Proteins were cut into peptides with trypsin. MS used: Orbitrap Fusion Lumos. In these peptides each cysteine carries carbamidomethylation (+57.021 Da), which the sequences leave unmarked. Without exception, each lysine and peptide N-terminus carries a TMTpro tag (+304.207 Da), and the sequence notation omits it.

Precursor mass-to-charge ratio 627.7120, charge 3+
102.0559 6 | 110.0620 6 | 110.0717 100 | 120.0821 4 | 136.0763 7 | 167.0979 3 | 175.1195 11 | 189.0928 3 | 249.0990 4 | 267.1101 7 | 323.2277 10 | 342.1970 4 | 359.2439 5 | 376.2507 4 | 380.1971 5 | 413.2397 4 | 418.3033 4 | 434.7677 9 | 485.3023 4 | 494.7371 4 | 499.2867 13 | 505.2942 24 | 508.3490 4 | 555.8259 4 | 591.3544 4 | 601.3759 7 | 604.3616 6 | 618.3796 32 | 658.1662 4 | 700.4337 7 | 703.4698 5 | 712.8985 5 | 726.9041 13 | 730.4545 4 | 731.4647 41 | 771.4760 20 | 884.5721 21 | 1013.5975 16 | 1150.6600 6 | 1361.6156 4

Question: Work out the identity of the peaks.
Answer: 102.0559 -> imm(E), 110.0717 -> imm(H), 175.1195 -> y1, 249.0990 -> internal-HE-H2O, 267.1101 -> internal-HE, 359.2439 -> y3, 376.2507 -> b1, 380.1971 -> internal-LHE, 413.2397 -> internal-EIAV, 434.7677 -> b5 2+, 499.2867 -> b6 2+, 505.2942 -> b2, 555.8259 -> b7 2+, 591.3544 -> b8 2+, 601.3759 -> y5, 618.3796 -> b3, 700.4337 -> y6, 703.4698 -> a4, 731.4647 -> b4, 771.4760 -> y7, 884.5721 -> y8, 1013.5975 -> y9, 1150.6600 -> y10

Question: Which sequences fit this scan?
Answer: {"AEILHEIAVLELAR": "near certain, 99%"}

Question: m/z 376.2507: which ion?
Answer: m/z 376.2507 is assigned as b1, that is, the first residue (A), charge 1+.

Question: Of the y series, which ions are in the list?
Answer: y1, y3, y5, y6, y7, y8, y9 and y10.

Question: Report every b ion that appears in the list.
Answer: b1, b2, b3, b4, b5, b6, b7 and b8.